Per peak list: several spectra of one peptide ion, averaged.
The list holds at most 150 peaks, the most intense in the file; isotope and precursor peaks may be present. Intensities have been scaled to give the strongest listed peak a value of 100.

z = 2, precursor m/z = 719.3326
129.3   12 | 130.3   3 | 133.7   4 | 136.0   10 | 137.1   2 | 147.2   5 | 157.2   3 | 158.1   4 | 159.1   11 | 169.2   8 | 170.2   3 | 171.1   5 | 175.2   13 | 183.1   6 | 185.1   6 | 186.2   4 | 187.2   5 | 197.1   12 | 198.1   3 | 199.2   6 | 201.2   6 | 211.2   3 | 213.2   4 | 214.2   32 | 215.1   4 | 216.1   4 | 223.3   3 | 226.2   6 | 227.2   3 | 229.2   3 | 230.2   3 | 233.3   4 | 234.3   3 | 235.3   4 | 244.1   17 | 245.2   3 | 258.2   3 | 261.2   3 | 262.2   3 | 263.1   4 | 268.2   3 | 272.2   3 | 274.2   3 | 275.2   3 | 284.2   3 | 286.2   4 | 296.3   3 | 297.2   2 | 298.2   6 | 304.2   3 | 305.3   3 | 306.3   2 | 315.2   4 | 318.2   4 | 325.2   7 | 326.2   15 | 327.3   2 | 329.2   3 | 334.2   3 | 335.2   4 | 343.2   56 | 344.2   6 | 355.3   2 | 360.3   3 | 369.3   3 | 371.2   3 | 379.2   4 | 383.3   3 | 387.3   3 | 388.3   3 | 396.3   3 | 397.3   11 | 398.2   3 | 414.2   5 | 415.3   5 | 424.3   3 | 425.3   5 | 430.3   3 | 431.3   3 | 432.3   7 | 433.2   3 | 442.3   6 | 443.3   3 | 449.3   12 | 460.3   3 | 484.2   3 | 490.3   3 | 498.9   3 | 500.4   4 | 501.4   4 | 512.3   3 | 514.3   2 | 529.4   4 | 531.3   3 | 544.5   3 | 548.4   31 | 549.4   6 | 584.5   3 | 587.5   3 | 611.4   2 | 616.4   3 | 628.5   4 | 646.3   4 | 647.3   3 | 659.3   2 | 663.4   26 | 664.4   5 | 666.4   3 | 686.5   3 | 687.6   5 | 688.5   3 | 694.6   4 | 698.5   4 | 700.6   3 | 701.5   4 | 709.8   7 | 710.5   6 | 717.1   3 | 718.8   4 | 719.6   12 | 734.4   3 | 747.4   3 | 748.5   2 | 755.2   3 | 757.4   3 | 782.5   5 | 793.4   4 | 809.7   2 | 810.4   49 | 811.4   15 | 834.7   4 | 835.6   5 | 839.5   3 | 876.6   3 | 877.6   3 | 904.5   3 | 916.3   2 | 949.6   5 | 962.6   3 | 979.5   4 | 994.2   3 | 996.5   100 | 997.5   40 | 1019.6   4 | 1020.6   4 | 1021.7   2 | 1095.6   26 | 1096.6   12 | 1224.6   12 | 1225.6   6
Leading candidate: VNEVWFDVNC(cam)R, firm
Formula: C63H92N18O19S
Calculated monoisotopic mass: 1436.6507 Da
Matched intensity: 55%
Order not fixed by the main ion series: V1-N2
Interpreted peaks: y1 (175.2); y2 (335.2); y3 (449.3); y4 (548.4); y5 (663.4); y6 (810.4); y7 (996.5); y8 (1095.6); y9 (1224.6); b2 (214.2); b3 (343.2); b4 (442.3); b5 (628.5); y1-H2O (157.2); y1-NH3 (158.1); y3-NH3 (432.3); y4-NH3 (531.3); y5-NH3 (646.3); y6-NH3 (793.4); y7-NH3 (979.5); b2-NH3 (197.1); b3-H2O (325.2); b3-NH3 (326.2); b4-H2O (424.3); b4-NH3 (425.3); b5-NH3 (611.4); b6-H2O (757.4); imm(W) (159.1); y3-NH3 isotope (433.2); y4 isotope (549.4); y5 isotope (664.4); y6 isotope (811.4); y7 isotope (997.5); y8 isotope (1096.6); y9 isotope (1225.6)

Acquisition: The sample was sourced from Zea mays. Peptides were fragmented with HCD. Low-resolution MS/MS; allow 0.5 m/z on fragment masses.